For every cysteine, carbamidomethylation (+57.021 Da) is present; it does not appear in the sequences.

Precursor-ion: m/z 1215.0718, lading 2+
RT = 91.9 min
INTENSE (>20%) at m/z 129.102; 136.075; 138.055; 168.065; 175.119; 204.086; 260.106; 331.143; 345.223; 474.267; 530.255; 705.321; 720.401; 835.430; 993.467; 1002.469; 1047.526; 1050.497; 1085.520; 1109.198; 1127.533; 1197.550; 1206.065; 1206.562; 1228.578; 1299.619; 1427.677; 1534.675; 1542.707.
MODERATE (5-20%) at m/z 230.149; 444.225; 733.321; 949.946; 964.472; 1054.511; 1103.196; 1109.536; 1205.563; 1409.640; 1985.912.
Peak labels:
136.075: imm Y
175.119: y1
260.106: b2
331.143: b3
345.223: y3
444.225: b4
474.267: y4
720.401: y6
835.430: y7
949.946: y16++
964.472: y8
993.467: y17++
1002.469: b9
1085.520: y19++
1127.533: y9
1206.065: precursor-H2O++
1206.562: precursor-NH3++
1228.578: y10
1299.619: y11
1427.677: y12
1542.707: y13
1985.912: y17
First choice: MQAISNNKDQATYEDFVEGLR
Confidence: confident
Molecular formula: C103H161N29O37S; Calculated mass: 2428.1329 Da; Precursor mass error: -1.6 ppm; Share of listed intensity explained: 64%; Protein: Myosin light chain 1/3, skeletal muscle isoform (MYL1, P05976); Measured neutral mass: 2428.129 Da; Residues whose order the peaks leave open: M1-Q2, N6-K8, F16-V17, G19-L20

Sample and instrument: This one is from Homo sapiens. Recorded for this sample: method: strong cation exchange fractionation; extract: strong cation exchange peptide fraction; fraction: SCX fraction 4. Fragmentation type: HCD.